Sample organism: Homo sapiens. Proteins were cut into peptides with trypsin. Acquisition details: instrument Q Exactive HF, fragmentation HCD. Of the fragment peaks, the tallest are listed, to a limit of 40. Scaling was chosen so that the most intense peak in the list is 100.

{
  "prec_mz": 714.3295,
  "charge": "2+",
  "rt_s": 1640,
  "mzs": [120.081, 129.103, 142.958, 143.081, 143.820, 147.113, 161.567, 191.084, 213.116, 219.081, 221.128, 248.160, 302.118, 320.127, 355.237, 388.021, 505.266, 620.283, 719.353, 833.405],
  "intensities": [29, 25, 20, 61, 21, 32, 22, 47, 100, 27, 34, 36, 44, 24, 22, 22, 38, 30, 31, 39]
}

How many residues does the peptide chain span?
Number of residues: 13.

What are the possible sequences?
1. SMTFQNVDAADTK | high

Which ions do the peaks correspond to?
120.081 (imm. F), 129.103 (y1-18), 143.081 (int. AA), 147.113 (y1), 191.084 (a2), 219.081 (b2), 248.160 (y2), 302.118 (b3-18), 320.127 (b3), 505.266 (y5), 620.283 (y6), 719.353 (y7), 833.405 (y8)

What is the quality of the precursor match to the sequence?
That is an error of +3.2 ppm, since the calculated m/z is 714.3272.